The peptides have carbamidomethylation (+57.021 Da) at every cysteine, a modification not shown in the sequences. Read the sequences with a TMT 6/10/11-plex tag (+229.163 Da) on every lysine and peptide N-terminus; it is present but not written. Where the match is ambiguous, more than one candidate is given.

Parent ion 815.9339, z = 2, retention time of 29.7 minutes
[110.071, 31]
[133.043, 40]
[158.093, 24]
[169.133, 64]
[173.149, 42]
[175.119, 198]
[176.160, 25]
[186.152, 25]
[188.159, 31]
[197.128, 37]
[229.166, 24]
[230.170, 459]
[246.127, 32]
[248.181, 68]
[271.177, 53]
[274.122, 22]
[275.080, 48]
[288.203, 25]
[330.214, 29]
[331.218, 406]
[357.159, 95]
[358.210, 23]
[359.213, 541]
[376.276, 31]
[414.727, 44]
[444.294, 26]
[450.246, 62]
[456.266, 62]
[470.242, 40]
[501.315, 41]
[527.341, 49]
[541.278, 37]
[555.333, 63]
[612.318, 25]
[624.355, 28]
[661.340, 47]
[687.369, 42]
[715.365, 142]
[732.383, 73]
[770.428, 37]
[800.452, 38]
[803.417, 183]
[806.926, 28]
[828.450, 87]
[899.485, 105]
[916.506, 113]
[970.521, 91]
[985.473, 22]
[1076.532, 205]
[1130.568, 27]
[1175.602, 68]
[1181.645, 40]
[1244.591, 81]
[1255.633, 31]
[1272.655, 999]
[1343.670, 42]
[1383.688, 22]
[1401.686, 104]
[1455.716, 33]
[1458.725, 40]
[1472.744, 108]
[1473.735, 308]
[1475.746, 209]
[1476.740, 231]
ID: EPVCIAACGGVIR [99%]
Explained intensity: 75%
Bond coverage: 12 of 12
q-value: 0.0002
Organism: Homo sapiens
Matched peaks: y1 175.119, y2 288.203, y4 444.294, y5 501.315, y6 661.340, y7 732.383, y8 803.417, y9 916.506, y10 1076.532, y11 1175.602, y12 1272.655, b1 359.213, b2 456.266, b3 555.333, b4 715.365, b5 828.450, b6 899.485, b7 970.521, b10 1244.591, b11 1343.670, y1-17 158.093, y2-17 271.177, y9-17^2 450.246, y12-17 1255.633, a1 331.218, a3 527.341, a4 687.369, a5 800.452, parent-18^2 806.926, internal-PV-28 169.133, internal-PV 197.128, internal-CI-28 246.127, internal-CI 274.122, internal-CGG 275.080, internal-PVC 357.159, internal-PVCI 470.242, internal-PVCIA 541.278, internal-PVCIAA 612.318, imm. C(cam) 133.043, cleaved tag 230.170

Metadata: Sample from Homo sapiens. Proteolysis was carried out with trypsin. MS/MS on Orbitrap Exploris 480, fragmentation by HCD.